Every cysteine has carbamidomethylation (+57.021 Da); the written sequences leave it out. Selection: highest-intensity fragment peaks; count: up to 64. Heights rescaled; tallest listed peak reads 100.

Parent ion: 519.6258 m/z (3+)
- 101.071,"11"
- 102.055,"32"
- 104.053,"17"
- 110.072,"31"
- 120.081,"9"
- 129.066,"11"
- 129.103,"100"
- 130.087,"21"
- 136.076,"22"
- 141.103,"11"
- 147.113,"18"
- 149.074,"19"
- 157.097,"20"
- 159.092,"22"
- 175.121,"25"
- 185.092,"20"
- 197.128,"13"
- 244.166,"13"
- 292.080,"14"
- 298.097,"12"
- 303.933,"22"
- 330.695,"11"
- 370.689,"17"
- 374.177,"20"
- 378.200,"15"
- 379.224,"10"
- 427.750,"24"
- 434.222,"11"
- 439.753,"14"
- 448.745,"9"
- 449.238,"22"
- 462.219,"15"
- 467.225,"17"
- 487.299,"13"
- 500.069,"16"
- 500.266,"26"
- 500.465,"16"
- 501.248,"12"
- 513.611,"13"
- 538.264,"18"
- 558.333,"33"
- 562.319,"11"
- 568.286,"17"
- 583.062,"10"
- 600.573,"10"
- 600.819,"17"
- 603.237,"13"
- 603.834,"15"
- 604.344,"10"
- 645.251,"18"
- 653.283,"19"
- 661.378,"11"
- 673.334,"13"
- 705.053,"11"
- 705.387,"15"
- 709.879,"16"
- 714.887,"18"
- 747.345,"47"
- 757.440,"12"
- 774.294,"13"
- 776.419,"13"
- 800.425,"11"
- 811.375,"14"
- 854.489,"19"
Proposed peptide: KPQAEKVDVIAGSSK (confidence 90%)
Mods: none; Chemical formula: C67H117N19O23; Mass error: -0.9 ppm; Explained intensity: 24%; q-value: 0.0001
What each peak is: y(1) +K (147.11), y(4) +GSS (378.20), y(5) +A (449.24), y(6) +I (562.32), y(7) +V (661.38), y(8) +D (776.42), y(14)++ (714.89), b(8)++ (448.75), y(1)-H2O (129.10), y(1)-NH3 (130.09), imm(Q) (101.07), imm(E) (102.06)
Another precursor seems to contribute: GRAPGEQDWASRPK (3+), giving y(2) (244.17), y(4) (487.30), y(5) (558.33), b(6) (568.29), b(8) (811.38)

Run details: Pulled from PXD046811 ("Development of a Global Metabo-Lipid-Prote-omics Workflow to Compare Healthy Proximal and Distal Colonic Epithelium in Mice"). Sample organism: Mus musculus. Recorded for this sample: genotype: wild type; health: healthy. The sample was digested using trypsin. Fragmentation was carried out by HCD, with Q Exactive HF-X as the instrument.